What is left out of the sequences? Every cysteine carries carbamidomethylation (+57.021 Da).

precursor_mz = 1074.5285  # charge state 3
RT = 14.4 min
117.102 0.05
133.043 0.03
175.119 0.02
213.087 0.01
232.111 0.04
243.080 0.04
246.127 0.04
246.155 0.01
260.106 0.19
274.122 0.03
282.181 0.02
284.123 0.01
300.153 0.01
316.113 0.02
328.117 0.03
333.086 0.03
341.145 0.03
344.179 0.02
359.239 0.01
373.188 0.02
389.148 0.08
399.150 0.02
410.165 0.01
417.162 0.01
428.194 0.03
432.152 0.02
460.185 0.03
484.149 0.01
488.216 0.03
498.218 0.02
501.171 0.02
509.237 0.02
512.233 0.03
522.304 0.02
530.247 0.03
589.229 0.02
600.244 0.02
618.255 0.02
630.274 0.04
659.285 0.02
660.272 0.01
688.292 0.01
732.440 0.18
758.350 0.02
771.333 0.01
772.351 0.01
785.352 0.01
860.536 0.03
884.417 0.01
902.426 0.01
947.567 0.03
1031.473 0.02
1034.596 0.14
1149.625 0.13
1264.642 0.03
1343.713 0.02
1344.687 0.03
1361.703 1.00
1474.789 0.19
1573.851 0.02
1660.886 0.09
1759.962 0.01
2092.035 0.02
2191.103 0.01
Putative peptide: VCIDAETLEVGDCVSVIPDDSSKPLYLAR
Assignment confidence: almost certain, 99%
PTMs: only the fixed ones
Chemical formula: C138H225N35O49S2
Intensity explained: 84%
Bond coverage: 22 of 28
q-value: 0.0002
Order not fixed by the main ion series: V1-C2, A5-E6, T7-L8, G11-C13, P24-L25
Peak annotations:
mz,ion
133.043,Imm-C(cam)
175.119,y1
213.087,PD internal
232.111,a2
246.127,CI-CO internal
246.155,y2
260.106,b2
274.122,CI internal
300.153,IDA internal
316.113,DAE internal
333.086,GDC internal
344.179,ETL internal
359.239,y3
373.188,b3
389.148,CID internal
417.162,DAET internal
432.152,VGDC internal
460.185,CIDA internal
488.216,b4
522.304,y4
630.274,PDDSSK internal
688.292,b6
732.440,y6
771.333,b7-H2O
860.536,y7
884.417,b8-H2O
902.426,b8
947.567,y8
1031.473,b9
1034.596,y9
1149.625,y10
1264.642,y11
1344.687,y12-NH3
1361.703,y12
1474.789,y13
1573.851,y14
1660.886,y15
1759.962,y16
2092.035,y19
2191.103,y20

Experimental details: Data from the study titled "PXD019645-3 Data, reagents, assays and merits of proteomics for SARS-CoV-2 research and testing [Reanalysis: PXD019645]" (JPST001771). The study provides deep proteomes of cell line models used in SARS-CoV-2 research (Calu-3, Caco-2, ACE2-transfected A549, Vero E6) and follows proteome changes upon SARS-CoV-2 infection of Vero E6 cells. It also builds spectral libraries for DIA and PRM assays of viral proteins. Recorded for this sample: material: cells. For digestion, trypsin was used. The mass spectrometer used for acquisition was Orbitrap Fusion Lumos.